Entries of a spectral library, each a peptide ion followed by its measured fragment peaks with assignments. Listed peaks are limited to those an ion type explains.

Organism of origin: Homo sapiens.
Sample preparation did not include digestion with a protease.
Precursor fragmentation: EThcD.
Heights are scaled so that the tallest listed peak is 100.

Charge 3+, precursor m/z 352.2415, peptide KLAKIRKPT
242.19 8 b2
259.21 27 c2
330.25 36 c3
346.57 53 parent-17^3
407.27 9 y7^2
458.35 38 c4
476.84 31 c8^2
485.30 26 z4
571.43 56 c5
598.38 26 z5
726.48 53 z6
727.53 66 c6
742.49 15 y6
797.51 100 z7
910.60 17 z8
Probability correct: 0.99

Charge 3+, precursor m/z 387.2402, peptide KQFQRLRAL
381.56 60 parent-17^3
421.26 80 c3
479.29 44 b7^2
487.80 88 c7^2
516.31 92 y8^2
523.33 74 c8^2
549.31 100 c4
612.41 73 z5
705.41 55 c5
740.47 75 z6
818.51 49 c6
887.53 63 z7
1015.60 43 z8
1016.60 67 z8+1
Probability correct: 0.99

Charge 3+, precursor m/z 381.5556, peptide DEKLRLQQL
217.08 19 a2
260.16 24 y2
378.22 8 b6^2
390.20 40 c3
450.77 44 c7^2
497.78 10 b8-17^2
503.28 89 c4
514.80 88 c8^2
641.38 56 z5
659.38 100 c5
754.47 29 z6
772.47 54 c6
882.57 11 z7
883.57 19 z7+1
900.53 55 c7
Probability correct: 0.99

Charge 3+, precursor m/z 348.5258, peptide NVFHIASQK
120.08 4 F immonium
129.10 4 y1-18
186.12 20 a2
214.12 13 b2
259.15 3 z2
285.13 4 int(FH)
342.20 9 y6^2
345.17 7 y3-17
361.18 4 b3
362.20 4 y3
406.73 3 y7-18^2
407.72 6 z7^2
415.73 32 y7^2
417.22 17 z4
433.24 5 y4
457.25 7 z8^2
530.31 15 z5
546.33 17 y5
628.36 32 c5
667.36 16 z6
683.38 12 y6
699.39 10 c6
786.43 33 c7
814.44 19 z7
830.45 8 y7
913.49 4 z8
914.49 100 c8
Probability correct: 0.99

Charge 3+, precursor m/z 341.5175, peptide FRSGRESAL
311.18 57 c5^2
321.20 67 c2
375.70 93 c6^2
408.24 20 c3
419.22 28 y4
446.22 84 b8^2
454.73 95 c8^2
465.26 100 c4
559.30 51 z5
617.33 18 z6+1
621.36 46 c5
632.33 17 y6
703.35 60 z7
750.40 51 c6
837.44 18 c7
860.46 19 z8+1
Probability correct: 0.99